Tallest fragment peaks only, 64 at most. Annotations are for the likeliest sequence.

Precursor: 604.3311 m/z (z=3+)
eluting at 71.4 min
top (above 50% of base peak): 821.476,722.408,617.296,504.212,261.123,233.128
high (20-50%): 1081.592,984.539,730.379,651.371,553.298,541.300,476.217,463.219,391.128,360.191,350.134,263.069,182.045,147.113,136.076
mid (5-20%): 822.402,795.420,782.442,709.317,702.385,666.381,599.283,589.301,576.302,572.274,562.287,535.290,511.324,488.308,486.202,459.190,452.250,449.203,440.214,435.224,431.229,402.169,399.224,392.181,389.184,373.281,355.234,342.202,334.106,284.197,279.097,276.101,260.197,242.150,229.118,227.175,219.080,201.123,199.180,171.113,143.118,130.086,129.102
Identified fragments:
* 233.128 = PY-CO internal
* 821.476 = y(7)+
* 261.123 = PY internal
* 722.408 = y(6)+
* 504.212 = b(5)+
* 617.296 = b(6)+
* 1081.592 = y(9)+
* 136.076 = Y immonium
* 984.539 = y(8)+
* 350.134 = AYD internal
* 391.128 = b(4)+
* 541.300 = y(9)++
* 553.298 = b(6)-CH4SO+
* 463.219 = AYDL internal
* 730.379 = b(7)+
* 651.371 = y(5)+
* 147.113 = y(1)+
* 263.069 = b(2)+
* 476.217 = a(5)+
* 360.191 = PYV internal
* 589.301 = a(6)+
* 260.197 = y(2)+
* 488.308 = y(4)+
* 373.281 = y(3)+
* 709.317 = PYVAYD internal
* 392.181 = YDL internal
* 666.381 = b(7)-CH4SO+
* 129.102 = y(1)-H2O+
* 334.106 = b(3)+
* 440.214 = b(5)-CH4SO+
* 242.150 = AGL internal
* 130.086 = y(1)-NH3+
* 431.229 = PYVA internal
* 449.203 = VAYD internal
* 219.080 = M[Oxidation]A internal
* 284.197 = GLL internal
* 201.123 = DL-CO internal
* 389.184 = M[Oxidation]AGL internal
* 599.283 = b(6)-H2O+
* 486.202 = b(5)-H2O+
* 171.113 = GL internal
* 355.234 = AGLL internal
* 229.118 = DL internal
* 342.202 = DLI internal
* 279.097 = YD internal
* 276.101 = M[Oxidation]AG internal
* 199.180 = LL-CO internal
* 702.385 = a(7)+
* 227.175 = LL internal
* 143.118 = GL-CO internal
Best hit: DM[Oxidation]AGLLLPYVAYDLIK
ID confidence: 99%
Formula: C85H135N17O24S; Error: +7.1 ppm; Matched intensity: 89%; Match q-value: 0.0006; Protein match: Conserved carboxylase region (Cthe_0701, A3DDA7); Protein positions: 175-190; Protein's organism: Acetivibrio thermocellus; Residues whose order the peaks leave open: D1-M2

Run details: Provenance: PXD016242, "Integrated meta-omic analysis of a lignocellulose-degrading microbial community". Conditions of this sample: organism: SEM1b microbial consortium (Ruminiclostridium thermocellum, Coprothermobacter proteolyticus, Methanothermobacter thermautotrophicus and others); material: cells from culture; medium: spruce cellulose medium; time: 23 h. Enzymatic digestion was performed using trypsin. Acquisition details: instrument Q Exactive, fragmentation HCD.